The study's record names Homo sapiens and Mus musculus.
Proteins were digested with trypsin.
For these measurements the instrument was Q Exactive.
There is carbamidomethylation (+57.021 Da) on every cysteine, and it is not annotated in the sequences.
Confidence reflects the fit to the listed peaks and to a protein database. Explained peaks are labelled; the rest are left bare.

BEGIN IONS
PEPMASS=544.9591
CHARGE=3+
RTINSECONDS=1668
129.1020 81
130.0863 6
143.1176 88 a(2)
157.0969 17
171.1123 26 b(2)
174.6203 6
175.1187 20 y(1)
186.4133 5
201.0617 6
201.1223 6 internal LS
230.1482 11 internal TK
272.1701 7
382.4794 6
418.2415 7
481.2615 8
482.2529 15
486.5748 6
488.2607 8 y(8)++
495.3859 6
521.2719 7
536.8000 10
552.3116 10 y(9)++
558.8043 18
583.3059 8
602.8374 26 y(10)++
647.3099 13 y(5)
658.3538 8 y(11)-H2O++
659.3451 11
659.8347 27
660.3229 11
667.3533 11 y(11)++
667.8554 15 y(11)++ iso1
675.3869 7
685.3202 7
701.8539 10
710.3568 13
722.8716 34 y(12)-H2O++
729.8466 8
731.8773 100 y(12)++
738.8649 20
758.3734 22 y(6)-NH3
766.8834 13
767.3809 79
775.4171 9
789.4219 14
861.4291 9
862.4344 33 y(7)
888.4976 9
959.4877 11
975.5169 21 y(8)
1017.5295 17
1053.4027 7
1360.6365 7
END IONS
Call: AVEETKLSKENQTR - 0.99
PTMs: none
Chemical formula: C67H117N21O26
Theoretical neutral mass: 1631.8479 Da
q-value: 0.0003
Species: Homo sapiens
Observed mass: 1631.855 Da
Order not fixed by the main ion series: A1-V2, S8-K9, E10-T13